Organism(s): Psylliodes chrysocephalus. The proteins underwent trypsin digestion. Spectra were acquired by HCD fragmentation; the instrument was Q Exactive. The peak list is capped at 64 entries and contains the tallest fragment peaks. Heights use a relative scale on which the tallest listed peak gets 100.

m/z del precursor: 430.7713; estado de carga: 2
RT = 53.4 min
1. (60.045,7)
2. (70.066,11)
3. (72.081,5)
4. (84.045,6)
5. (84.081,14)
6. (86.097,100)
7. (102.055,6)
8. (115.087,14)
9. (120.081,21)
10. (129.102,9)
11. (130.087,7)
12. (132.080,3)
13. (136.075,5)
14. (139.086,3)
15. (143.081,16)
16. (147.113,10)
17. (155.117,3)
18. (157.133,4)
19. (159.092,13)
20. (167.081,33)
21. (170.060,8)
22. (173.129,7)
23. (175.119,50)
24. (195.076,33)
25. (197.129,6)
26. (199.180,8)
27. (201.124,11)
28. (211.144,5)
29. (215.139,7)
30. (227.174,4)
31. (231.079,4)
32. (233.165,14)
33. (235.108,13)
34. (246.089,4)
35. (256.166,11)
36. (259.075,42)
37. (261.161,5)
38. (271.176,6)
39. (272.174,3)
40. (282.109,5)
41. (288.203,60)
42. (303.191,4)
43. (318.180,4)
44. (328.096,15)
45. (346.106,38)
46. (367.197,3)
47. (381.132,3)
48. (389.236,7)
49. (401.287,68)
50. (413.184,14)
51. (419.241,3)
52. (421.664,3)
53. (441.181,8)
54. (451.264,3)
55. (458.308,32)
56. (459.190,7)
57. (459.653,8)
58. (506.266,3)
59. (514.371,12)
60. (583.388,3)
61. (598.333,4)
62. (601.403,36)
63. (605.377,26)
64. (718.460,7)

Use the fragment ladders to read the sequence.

With m/z 430.7713 and charge 2+, the precursor has a neutral mass of 859.528 Da.

y series, read from the C-terminus, starting from water plus a proton (19.018):
y1 175.119: +156.101 = R
y2 288.203: +113.084 = L/I
y3 401.287: +113.084 = L/I
y4 458.308: +57.021 = G
y5 605.377: +147.069 = F
y6 718.460: +113.083 = L/I
Final y -> MH+: 142.08 = a mass that would fit A + A

b ladder as read from the N-terminus, with a proton (1.007) as the base:
b2 143.081: +142.074 = a mass that would fit A + A
b3 256.166: +113.085 = L/I

These singly charged ions give only part of the sequence: [142.074]LFGLLR. L is written for L/I.

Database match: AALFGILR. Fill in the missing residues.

142.074 Da is AA, whose residues add up to 142.074.
The peptide's calculated mass is 859.528 Da.

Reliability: 0.99
Fragment annotation: 86.097 imm L/I | 115.087 a2 | 120.081 imm F | 143.081 b2 | 175.119 y1 | 199.180 int IL-CO | 227.174 int IL | 233.165 int LF-CO | 256.166 b3 | 261.161 int LF | 271.176 y2-NH3 | 288.203 y2 | 303.191 y5^2+ | 318.180 int LFG | 401.287 y3 | 458.308 y4 | 605.377 y5 | 718.460 y6